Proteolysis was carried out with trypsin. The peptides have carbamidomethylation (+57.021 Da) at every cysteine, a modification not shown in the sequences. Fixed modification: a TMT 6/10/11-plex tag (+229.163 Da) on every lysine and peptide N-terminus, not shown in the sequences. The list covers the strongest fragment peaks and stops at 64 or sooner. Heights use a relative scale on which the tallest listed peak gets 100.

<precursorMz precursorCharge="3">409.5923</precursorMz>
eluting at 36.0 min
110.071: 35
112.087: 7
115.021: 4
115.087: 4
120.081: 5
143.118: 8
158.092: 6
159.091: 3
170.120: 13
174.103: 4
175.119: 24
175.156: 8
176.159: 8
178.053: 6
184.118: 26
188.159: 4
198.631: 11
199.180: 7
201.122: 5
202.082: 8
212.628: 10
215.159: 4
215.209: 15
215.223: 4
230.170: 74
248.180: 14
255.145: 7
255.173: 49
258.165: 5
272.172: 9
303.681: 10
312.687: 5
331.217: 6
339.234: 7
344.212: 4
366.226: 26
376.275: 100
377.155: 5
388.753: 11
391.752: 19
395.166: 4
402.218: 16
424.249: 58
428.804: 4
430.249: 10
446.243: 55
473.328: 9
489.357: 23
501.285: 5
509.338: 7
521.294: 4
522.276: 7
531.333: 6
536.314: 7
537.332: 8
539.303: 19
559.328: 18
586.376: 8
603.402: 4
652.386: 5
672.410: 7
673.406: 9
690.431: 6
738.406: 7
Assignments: 376.275 (y1 +K), 489.357 (y2 +L), 603.402 (y3 +N), 690.431 (y4 +S), 184.118 (b1++ +H), 424.249 (b2 +G), 212.628 (b2++), 537.332 (b3 +I), 312.687 (b4++ +S), 738.406 (b5 +N), 586.376 (y3-NH3), 673.406 (y4-NH3), 303.681 (b4-H2O++), 339.234 (a1), 509.338 (a3), 110.071 (imm(H)), 230.170 (whole tag)
ID: HGISNLK [confident, 99%]
PTMs: only the fixed ones
Theoretical neutral mass: 1225.7549 Da
Precursor mass error: +0.2 ppm
Matched intensity: 45%
Bond coverage: 6 of 6
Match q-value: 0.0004
Order not fixed by the main ion series: none